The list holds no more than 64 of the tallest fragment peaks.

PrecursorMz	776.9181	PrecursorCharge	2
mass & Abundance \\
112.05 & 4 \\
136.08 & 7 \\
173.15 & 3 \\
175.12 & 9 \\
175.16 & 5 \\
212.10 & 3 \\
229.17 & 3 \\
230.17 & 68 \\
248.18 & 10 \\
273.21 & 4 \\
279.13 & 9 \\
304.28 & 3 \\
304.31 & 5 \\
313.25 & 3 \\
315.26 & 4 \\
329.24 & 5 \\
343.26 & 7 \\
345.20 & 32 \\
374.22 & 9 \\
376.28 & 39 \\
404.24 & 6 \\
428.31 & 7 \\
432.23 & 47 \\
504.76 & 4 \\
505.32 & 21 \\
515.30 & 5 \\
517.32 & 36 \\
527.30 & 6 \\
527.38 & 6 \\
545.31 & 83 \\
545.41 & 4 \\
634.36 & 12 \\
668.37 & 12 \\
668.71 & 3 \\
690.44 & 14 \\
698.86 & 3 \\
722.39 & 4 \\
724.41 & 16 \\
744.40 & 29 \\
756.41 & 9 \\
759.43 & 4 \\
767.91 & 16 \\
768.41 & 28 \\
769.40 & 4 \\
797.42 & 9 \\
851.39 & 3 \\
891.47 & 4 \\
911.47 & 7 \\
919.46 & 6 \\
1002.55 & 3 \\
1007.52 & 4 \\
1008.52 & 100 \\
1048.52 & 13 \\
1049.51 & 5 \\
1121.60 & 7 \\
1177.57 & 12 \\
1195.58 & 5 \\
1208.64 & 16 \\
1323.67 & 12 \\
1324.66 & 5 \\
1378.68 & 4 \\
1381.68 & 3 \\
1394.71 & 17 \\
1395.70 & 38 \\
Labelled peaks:
y1 +K[+229.1629]	376.28
y2 +E	505.32
y3 +E	634.36
y4 +Y	797.42
y5 +N	911.47
y6 +P	1008.52
y6++	504.76
y7 +L	1121.60
y8 +S	1208.64
b1 +[+229.1629]-D	345.20
b2 +S	432.23
b3 +L	545.31
b5 +PN	756.41
b6 +Y	919.46
b7 +E	1048.52
b8 +E	1177.57
b3-H2O	527.30
a2	404.24
a3	517.32
prec-H2O++	767.91
prec-NH3++	768.41
int PN	212.10
Y immonium	136.08
cleaved tag	230.17
Interpretation: [+229.1629]-DSLPNYEEK[+229.1629] 99%
Molecular formula: C63[13C]8H111N13[15N]2O23
Explained intensity: 66%
Backbone bonds with an ion: 8 of 8
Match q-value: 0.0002
From protein: Acireductone dioxygenase (Adi1, Q562C9)
Protein's organism: Rattus norvegicus

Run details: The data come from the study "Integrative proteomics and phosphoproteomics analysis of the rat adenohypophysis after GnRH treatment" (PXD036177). The sample under study is from Rattus norvegicus. Experimental condition: material: adenohypophysis; multiplexed conditions: negative control and GnRH (gonadorelin) treated. Proteolysis was carried out with trypsin. Fragment spectra were generated by HCD and measured on Q Exactive HF.